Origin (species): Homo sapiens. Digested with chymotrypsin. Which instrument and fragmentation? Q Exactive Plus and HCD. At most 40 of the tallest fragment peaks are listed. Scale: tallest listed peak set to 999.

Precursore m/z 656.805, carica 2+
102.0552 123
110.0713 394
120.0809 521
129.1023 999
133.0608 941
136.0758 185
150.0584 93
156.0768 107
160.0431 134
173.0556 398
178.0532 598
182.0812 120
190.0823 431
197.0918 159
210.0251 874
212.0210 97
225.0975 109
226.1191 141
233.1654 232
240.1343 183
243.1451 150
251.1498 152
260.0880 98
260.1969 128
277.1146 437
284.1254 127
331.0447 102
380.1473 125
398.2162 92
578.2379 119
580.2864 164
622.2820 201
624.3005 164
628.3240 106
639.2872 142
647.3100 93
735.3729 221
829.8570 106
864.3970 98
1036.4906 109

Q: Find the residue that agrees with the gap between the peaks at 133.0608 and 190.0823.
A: They sit 57.0215 apart, and that matches glycine (G) (residue mass 57.0215).

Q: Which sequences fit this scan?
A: NKSEYIETASGN (confident, 99%)

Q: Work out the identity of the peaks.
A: y1+ at 133.06; y2+ at 190.08; y3+ at 277.11; y6+ at 578.24; b2+ at 243.15; b5+ at 622.28; b6+ at 735.37; b9+ at 1036.49; y2-NH3+ at 173.06; y3-NH3+ at 260.09; b2-NH3+ at 226.12; SEY internal at 380.15; immonium E at 102.06; immonium Y at 136.08

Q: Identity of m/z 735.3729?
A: The identity of the m/z 735.3729 peak is b6+: the first 6 residues (NKSEYI), charge 1+.

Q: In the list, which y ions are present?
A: y1, y2, y3 and y6.

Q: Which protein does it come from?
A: Dynactin subunit 5 (DCTN5, Q9BTE1), residues 9 to 20.